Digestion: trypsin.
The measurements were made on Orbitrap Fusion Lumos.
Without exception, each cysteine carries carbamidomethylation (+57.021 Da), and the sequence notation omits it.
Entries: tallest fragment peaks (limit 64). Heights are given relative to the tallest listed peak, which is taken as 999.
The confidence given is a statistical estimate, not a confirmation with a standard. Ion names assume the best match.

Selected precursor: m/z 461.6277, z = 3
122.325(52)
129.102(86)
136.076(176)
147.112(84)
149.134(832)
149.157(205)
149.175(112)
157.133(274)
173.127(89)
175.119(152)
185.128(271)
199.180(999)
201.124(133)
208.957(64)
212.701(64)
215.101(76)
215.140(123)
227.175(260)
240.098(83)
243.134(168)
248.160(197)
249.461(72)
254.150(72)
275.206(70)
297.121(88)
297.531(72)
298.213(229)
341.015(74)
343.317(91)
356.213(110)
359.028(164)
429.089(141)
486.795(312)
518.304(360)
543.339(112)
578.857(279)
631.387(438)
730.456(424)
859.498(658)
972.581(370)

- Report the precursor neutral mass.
  The calculation (m/z − 1.00728) × 3 returns 1381.861 Da.

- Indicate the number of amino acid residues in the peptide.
  Length: 12 residues.

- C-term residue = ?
  Arginine, symbol R.

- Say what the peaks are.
  175.119	y1 +R
518.304	y4 +SQK
631.387	y5 +L
730.456	y6 +V
859.498	y7 +E
972.581	y8 +L
486.795	y8 2+
543.339	y9 2+ +L
578.857	y10 2+ +A
227.175	b2 +LI
298.213	b3 +A
199.180	a2
157.133	int IA-CO
173.127	int LS-CO
185.128	int IA
201.124	int LS
215.140	int LE-CO
243.134	int LE

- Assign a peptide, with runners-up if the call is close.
  LIALLEVLSQKR
ID confidence: 99%

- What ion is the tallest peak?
  The peak at m/z 199.180 comes from a2, that is, the first 2 residues (LI), charge 1+, minus CO.

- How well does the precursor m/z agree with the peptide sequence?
  Error -3.2 ppm vs. calculated m/z 461.6292.